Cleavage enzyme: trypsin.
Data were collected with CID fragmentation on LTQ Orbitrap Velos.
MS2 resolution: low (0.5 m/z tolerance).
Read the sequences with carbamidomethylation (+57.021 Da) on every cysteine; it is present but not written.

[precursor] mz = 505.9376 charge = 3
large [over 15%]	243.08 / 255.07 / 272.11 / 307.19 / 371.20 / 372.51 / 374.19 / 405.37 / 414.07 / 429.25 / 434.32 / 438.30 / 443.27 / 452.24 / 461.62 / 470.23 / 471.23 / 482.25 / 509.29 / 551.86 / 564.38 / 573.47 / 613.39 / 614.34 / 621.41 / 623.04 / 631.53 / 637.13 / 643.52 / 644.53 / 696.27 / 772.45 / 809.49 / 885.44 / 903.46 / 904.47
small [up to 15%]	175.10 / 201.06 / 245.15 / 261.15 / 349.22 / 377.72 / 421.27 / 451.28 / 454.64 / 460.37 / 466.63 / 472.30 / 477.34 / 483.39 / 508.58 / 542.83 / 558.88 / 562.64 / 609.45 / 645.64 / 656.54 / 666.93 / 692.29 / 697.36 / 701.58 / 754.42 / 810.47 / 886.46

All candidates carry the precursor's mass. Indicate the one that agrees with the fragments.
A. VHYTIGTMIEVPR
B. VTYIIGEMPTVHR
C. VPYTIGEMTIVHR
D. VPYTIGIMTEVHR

VHYTIGTMIEVPR, candidate A.

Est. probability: 99%
Annotation:
175.10: y1
272.11: y2
307.19: y5++
371.20: y3
377.72: b7-H2O++
482.25: y4-H2O
483.39: y4-H2O iso1
558.88: y10++
564.38: b10-H2O++
573.47: b10++
613.39: y5
623.04: b11++
754.42: b7-H2O
772.45: b7
885.44: b8-H2O or y8-NH3
903.46: b8
904.47: b8 iso1